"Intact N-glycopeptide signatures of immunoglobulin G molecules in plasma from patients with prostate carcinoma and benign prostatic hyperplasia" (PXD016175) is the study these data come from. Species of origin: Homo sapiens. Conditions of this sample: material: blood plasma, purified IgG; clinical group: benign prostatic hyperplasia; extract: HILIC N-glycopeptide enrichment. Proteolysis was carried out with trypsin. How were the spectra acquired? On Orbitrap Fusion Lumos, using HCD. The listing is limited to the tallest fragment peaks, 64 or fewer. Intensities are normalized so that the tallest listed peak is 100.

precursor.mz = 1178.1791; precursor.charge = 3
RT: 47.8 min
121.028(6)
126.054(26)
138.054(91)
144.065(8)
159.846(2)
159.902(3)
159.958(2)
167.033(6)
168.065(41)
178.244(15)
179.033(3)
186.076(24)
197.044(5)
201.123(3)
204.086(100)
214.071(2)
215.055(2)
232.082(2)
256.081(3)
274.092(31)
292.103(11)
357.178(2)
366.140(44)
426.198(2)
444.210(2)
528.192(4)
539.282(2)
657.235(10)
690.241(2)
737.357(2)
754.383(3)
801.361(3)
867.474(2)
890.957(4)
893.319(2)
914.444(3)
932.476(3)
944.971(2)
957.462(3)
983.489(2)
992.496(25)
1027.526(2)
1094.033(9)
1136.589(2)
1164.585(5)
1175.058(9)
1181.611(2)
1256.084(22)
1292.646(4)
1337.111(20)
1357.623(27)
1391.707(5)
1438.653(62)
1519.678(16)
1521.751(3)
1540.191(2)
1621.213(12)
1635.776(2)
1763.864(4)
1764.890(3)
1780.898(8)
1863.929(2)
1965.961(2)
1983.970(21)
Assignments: y6 at 754.38 | y7 at 867.47 | b3 at 357.18 | b4 at 444.21 | b7 at 801.36 | b8 at 914.44 | b9 at 1027.53 | b10 at 1164.59 | b11 at 1292.65 | b12 at 1391.71 | y6-NH3 at 737.36 | b4-H2O at 426.20 | b5-H2O at 539.28 | a2 at 201.12 | a10 at 1136.59 | HexNAc fragment oxonium at 138.05 | HexNAc fragment oxonium at 144.07 | HexNAc-2H2O oxonium at 168.07 | HexNAc-H2O oxonium at 186.08 | HexNAc oxonium at 204.09 | NeuAc-H2O oxonium at 274.09 | NeuAc oxonium at 292.10 | HexHexNAc oxonium at 366.14 | Hex2HexNAc oxonium at 528.19 | HexHexNAcNeuAc oxonium at 657.24 | Y0 2+ at 890.96 | Y1 2+ at 992.50 | Y2 2+ at 1094.03 | Y3 2+ at 1175.06 | Y4 2+ at 1256.08 | Y5 2+ at 1337.11 | Y0 at 1780.90 | Y1 at 1983.97
Possible peptides:
* DLQSLEDILHQVEN[Glycan:HexNAc4Hex4NeuAc1]K | highly likely
Theoretical neutral mass: 3531.5245 Da | Mass error: -2.6 ppm | Matched intensity: 70% | Protein match: Fibrinogen gamma chain (FGG, P02679) | Location: 65-79 | Species: Homo sapiens | Observed mass: 3531.515 Da